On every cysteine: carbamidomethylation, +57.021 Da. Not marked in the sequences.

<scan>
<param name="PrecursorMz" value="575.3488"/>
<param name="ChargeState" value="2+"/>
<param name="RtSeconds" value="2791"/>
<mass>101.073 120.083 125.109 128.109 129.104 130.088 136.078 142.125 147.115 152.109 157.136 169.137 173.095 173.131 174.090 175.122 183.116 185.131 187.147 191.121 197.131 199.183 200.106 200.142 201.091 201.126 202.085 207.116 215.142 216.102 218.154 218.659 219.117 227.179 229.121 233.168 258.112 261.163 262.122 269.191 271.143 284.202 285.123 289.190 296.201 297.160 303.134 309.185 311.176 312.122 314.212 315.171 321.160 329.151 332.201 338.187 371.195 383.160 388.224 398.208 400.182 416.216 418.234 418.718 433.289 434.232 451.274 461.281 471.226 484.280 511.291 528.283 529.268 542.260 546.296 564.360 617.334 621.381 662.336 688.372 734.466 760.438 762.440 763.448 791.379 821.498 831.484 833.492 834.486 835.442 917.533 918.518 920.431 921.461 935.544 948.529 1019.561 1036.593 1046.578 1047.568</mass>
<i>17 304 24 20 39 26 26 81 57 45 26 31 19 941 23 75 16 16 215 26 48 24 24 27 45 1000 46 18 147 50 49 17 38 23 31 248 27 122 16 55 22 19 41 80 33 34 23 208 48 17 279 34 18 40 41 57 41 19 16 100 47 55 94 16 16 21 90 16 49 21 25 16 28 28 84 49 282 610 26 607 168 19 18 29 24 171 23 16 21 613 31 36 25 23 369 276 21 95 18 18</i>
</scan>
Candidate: LTNSIGIIYR
Conf.: fairly high
PTMs: none | Chemical formula: C52H88N14O15 | Calculated monoisotopic mass: 1148.6554 Da | Error: +24.1 ppm | Order not fixed by the main ion series: none
Marked peaks:
- 136.08: immonium Y
- 175.12: y1
- 187.15: a2
- 197.13: b2-H2O
- 215.14: b2
- 284.20: int IGI
- 285.12: int TNS-H2O
- 297.16: int NSI-H2O
- 303.13: int TNS
- 311.18: b3-H2O
- 315.17: int NSI
- 321.16: y2-NH3
- 338.19: y2
- 388.22: a4
- 398.21: b4-H2O
- 416.22: b4
- 451.27: y3
- 511.29: b5-H2O
- 564.36: y4
- 621.38: y5
- 734.47: y6
- 821.50: y7
- 917.53: y8-H2O
- 918.52: y8-NH3
- 935.54: y8
- 1019.56: y9-NH3
- 1036.59: y9
Probable co-eluting peptide: SLLFAAQEAAK (2+), giving y1 147.12, b2 201.13, y2 218.15, y3 289.19, b3 314.21, y4 418.23, b4 461.28, y5 546.30, y6 617.33, y7 688.37, y8 835.44, y9 948.53

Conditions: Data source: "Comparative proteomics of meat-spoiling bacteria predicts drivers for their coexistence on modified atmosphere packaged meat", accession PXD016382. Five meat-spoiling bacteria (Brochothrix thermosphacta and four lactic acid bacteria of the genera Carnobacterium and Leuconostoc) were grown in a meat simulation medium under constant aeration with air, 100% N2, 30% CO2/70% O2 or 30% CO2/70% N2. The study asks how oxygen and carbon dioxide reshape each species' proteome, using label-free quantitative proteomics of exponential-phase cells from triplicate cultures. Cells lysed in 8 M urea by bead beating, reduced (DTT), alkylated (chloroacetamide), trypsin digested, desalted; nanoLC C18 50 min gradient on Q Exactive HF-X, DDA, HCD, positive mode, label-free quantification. Recorded for this sample: material: bacterial cells; medium: meat simulation medium; time: exponential growth phase. Digested with trypsin. These are HCD spectra acquired on Q Exactive HF-X.